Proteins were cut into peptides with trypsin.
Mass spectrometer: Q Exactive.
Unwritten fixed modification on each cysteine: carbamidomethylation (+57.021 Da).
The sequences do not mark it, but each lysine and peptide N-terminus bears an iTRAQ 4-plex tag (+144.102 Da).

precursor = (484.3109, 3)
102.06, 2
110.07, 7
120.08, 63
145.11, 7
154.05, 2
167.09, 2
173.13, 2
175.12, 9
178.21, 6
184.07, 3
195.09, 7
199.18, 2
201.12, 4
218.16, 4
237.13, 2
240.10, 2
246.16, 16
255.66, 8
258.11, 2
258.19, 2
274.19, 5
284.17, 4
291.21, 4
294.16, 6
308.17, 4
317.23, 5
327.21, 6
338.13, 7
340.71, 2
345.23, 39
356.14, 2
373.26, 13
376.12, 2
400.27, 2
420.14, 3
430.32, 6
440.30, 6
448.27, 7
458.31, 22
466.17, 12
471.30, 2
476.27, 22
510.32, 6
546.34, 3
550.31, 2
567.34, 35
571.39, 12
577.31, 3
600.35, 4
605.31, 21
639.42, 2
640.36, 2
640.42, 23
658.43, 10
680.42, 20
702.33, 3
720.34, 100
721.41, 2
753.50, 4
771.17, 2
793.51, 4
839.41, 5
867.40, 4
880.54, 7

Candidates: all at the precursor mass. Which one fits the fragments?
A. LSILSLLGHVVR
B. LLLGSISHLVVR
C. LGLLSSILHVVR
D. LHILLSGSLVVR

Candidate A, LSILSLLGHVVR.

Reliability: 99%
Assigned peaks: y1 (175.12), y2 (274.19), y3 (373.26), y4 (510.32), y4++ (255.66), y5 (567.34), y5++ (284.17), y6 (680.42), y6++ (340.71), y7 (793.51), y8 (880.54), b1 (258.19), b2 (345.23), b3 (458.31), b4 (571.39), b5 (658.43), y5-NH3 (550.31), b2-H2O (327.21), b3-H2O (440.30), b5-H2O (640.42), b6-H2O (753.50), a2 (317.23), a3 (430.32), internal-GH-CO (167.09), internal-SI-CO (173.13), internal-GH (195.09), internal-SI (201.12), internal-HV (237.13), internal-GHV (294.16), internal-LGH (308.17), imm H (110.07), tag ion (145.11)